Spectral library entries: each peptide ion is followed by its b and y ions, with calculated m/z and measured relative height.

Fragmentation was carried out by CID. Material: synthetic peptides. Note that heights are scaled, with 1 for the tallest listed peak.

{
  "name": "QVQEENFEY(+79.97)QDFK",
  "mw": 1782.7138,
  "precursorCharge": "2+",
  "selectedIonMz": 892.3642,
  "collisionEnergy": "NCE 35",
  "Mz": [294.181, 356.193, 409.208, 455.173, 485.235, 537.267, 585.729, 614.278, 650.250, 714.771, 728.321, 778.801, 780.296, 828.335, 875.389, 909.339, 1004.432, 1056.407, 1170.450, 1247.462, 1299.493, 1375.520, 1428.536, 1490.547, 1556.594, 1637.616],
  "rel_int": [0.180, 0.050, 0.120, 0.030, 0.080, 0.230, 0.440, 0.130, 0.070, 0.180, 0.120, 0.430, 0.780, 1.000, 0.850, 0.510, 0.090, 0.550, 0.940, 0.050, 0.310, 0.060, 0.160, 0.060, 0.030, 0.050],
  "assignment": ["y2", "b3", "y3", "y6++", "b4", "y4", "y8++", "b5", "y9++", "y10++", "b6", "y11++", "y5", "y12++", "b7", "y6", "b8", "y7", "y8", "b9", "y9", "b10", "y10", "b11", "y11", "b12"]
}

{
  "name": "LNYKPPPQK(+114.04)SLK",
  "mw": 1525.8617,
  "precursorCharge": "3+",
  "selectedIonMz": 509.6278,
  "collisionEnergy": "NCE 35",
  "Mz": [228.134, 347.229, 357.203, 391.198, 405.729, 407.743, 456.269, 469.758, 568.843, 589.367, 590.827, 634.343, 650.375, 690.885, 707.396, 713.398, 717.425, 814.478, 911.531, 1008.584],
  "rel_int": [0.110, 0.030, 0.030, 0.040, 0.010, 0.040, 0.080, 0.020, 0.180, 0.060, 0.020, 0.010, 1.000, 0.030, 0.210, 0.030, 0.020, 0.050, 0.010, 0.050],
  "assignment": ["b2", "y3", "b6++", "b3", "b7++", "y6++", "y7++", "b8++", "y9++", "y4", "b9++", "b10++", "y10++", "b11++", "y11++", "b6", "y5", "y6", "y7", "y8"]
}

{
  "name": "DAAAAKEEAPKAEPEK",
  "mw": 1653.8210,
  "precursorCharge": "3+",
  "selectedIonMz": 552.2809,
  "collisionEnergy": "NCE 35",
  "Mz": [187.071, 251.629, 258.108, 276.155, 329.146, 351.195, 373.208, 393.685, 400.183, 429.204, 435.240, 477.730, 499.761, 502.251, 528.278, 541.777, 564.283, 573.288, 628.330, 657.320, 663.849, 690.344, 699.367, 701.383, 734.886, 754.865, 770.404, 786.363, 798.436, 857.400, 869.473, 998.515],
  "rel_int": [0.110, 0.030, 0.170, 0.030, 0.080, 0.010, 0.060, 0.040, 1.000, 0.040, 0.300, 0.070, 0.100, 0.150, 0.140, 0.110, 0.030, 0.040, 0.090, 0.060, 0.450, 0.120, 0.800, 0.150, 0.510, 0.090, 0.070, 0.210, 0.350, 0.390, 0.020, 0.020],
  "assignment": ["b2", "y4++", "b3", "y2", "b4", "y6++", "y3", "b8++", "b5", "b9++", "y8++", "b10++", "y9++", "y4", "b6", "b11++", "y10++", "y5", "y11++", "b7", "y12++", "b14++", "y13++", "y6", "y14++", "b15++", "y15++", "b8", "y7", "b9", "y8", "y9"]
}

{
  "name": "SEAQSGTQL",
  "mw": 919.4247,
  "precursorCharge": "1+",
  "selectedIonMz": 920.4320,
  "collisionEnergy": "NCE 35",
  "Mz": [288.119, 361.208, 416.178, 418.230, 503.210, 505.262, 560.231, 633.320, 661.279, 704.357, 789.337],
  "rel_int": [0.023, 0.023, 0.070, 0.023, 0.163, 0.419, 0.116, 0.279, 0.442, 0.512, 1.000],
  "assignment": ["b3", "y3", "b4", "y4", "b5", "y5", "b6", "y6", "b7", "y7", "b8"]
}

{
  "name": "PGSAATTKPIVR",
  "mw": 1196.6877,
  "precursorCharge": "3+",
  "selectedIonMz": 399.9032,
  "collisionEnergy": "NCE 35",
  "Mz": [155.081, 175.119, 242.114, 242.666, 274.187, 306.713, 313.151, 357.693, 384.188, 387.271, 407.761, 462.761, 478.798, 484.324, 485.235, 512.295, 522.314, 550.825, 586.283, 612.419, 713.467, 714.378, 814.515],
  "rel_int": [0.030, 0.030, 0.020, 0.190, 0.030, 0.030, 0.020, 0.010, 0.040, 0.040, 0.020, 0.020, 0.040, 0.750, 0.240, 0.070, 0.190, 1.000, 0.030, 0.040, 0.020, 0.030, 0.010],
  "assignment": ["b2", "y1", "b3", "y4++", "y2", "y5++", "b4", "b8++", "b5", "y3", "y7++", "b10++", "y9++", "y4", "b6", "b11++", "y10++", "y11++", "b7", "y5", "y6", "b8", "y7"]
}

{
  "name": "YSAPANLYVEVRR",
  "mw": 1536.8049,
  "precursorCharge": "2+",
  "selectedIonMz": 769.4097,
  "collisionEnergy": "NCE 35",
  "Mz": [331.220, 411.235, 419.193, 430.288, 467.777, 490.230, 524.799, 559.331, 560.317, 604.273, 608.844, 644.362, 658.399, 682.354, 687.878, 717.357, 821.463, 880.420, 934.547, 979.488, 1048.590, 1108.531, 1119.627, 1216.680, 1287.717, 1363.700],
  "rel_int": [0.020, 0.010, 0.010, 0.250, 0.060, 0.020, 0.070, 0.150, 0.050, 0.020, 1.000, 0.460, 0.100, 0.050, 0.320, 0.050, 0.160, 0.020, 0.090, 0.010, 0.050, 0.060, 0.030, 0.100, 0.010, 0.350],
  "assignment": ["y2", "y6++", "b4", "y3", "y7++", "b5", "y8++", "y4", "y9++", "b6", "y10++", "y11++", "y5", "b12++", "y12++", "b7", "y6", "b8", "y7", "b9", "y8", "b10", "y9", "y10", "y11", "b12"]
}

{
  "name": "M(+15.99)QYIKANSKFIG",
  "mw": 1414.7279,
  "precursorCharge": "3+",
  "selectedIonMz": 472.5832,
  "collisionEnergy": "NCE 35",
  "Mz": [189.123, 276.101, 368.703, 376.194, 433.215, 464.287, 489.293, 540.779, 551.319, 552.249, 570.824, 614.313, 634.854, 665.362, 670.855, 736.399],
  "rel_int": [0.014, 0.101, 0.014, 0.014, 0.261, 0.029, 0.217, 0.014, 0.072, 0.058, 1.000, 0.043, 0.159, 0.043, 0.130, 0.043],
  "assignment": ["y2", "b2", "y7++", "b6++", "b7++", "y4", "y9++", "b9++", "y5", "b4", "y10++", "b10++", "y11++", "y6", "b11++", "y7"]
}

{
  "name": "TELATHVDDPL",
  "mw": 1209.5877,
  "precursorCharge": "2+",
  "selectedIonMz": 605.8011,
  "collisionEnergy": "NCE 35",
  "Mz": [229.155, 231.098, 344.182, 398.695, 415.219, 459.209, 490.756, 491.727, 516.266, 540.254, 555.277, 558.277, 653.325, 695.336, 752.394, 796.384, 867.421, 980.505, 982.448, 1079.500],
  "rel_int": [0.390, 0.140, 0.190, 0.030, 0.050, 0.040, 0.040, 0.250, 0.050, 0.310, 0.060, 0.090, 0.040, 0.050, 0.120, 0.140, 0.380, 0.330, 1.000, 0.020],
  "assignment": ["y2", "b2", "y3", "y7++", "b4", "y4", "y9++", "b9++", "b5", "b10++", "y10++", "y5", "b6", "y6", "b7", "y7", "y8", "y9", "b9", "b10"]
}

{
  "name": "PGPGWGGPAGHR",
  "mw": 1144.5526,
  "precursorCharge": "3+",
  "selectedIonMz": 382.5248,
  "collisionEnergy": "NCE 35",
  "Mz": [155.081, 156.593, 175.119, 185.103, 220.622, 252.134, 269.148, 297.659, 309.156, 312.178, 326.170, 369.199, 419.209, 440.236, 447.720, 486.228, 495.235, 496.246, 524.757, 537.289, 552.257, 594.311, 609.278, 651.332],
  "rel_int": [0.110, 0.120, 0.170, 0.050, 0.020, 0.020, 1.000, 0.230, 0.070, 0.140, 0.190, 0.480, 0.080, 0.330, 0.110, 0.060, 0.240, 0.540, 0.630, 0.350, 0.100, 0.040, 0.290, 0.060],
  "assignment": ["b2", "y2++", "y1", "y3++", "y4++", "b3", "y5++", "y6++", "b4", "y2", "y7++", "y3", "y8++", "y4", "y9++", "b11++", "b5", "y10++", "y11++", "y5", "b6", "y6", "b7", "y7"]
}

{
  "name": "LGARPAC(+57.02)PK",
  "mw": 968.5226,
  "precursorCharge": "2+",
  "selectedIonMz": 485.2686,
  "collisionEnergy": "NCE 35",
  "Mz": [147.113, 171.113, 242.150, 244.166, 363.689, 364.697, 398.251, 400.216, 404.196, 412.216, 428.727, 475.233, 495.304, 566.341, 572.286, 726.372, 728.387, 799.424, 856.446],
  "rel_int": [0.030, 0.020, 0.020, 0.520, 0.140, 0.100, 0.220, 0.070, 0.080, 0.050, 0.200, 0.070, 0.020, 0.190, 0.320, 1.000, 0.040, 0.030, 0.060],
  "assignment": ["y1", "b2", "b3", "y2", "b7++", "y6++", "b4", "y7++", "y3", "b8++", "y8++", "y4", "b5", "b6", "y5", "b7", "y6", "y7", "y8"]
}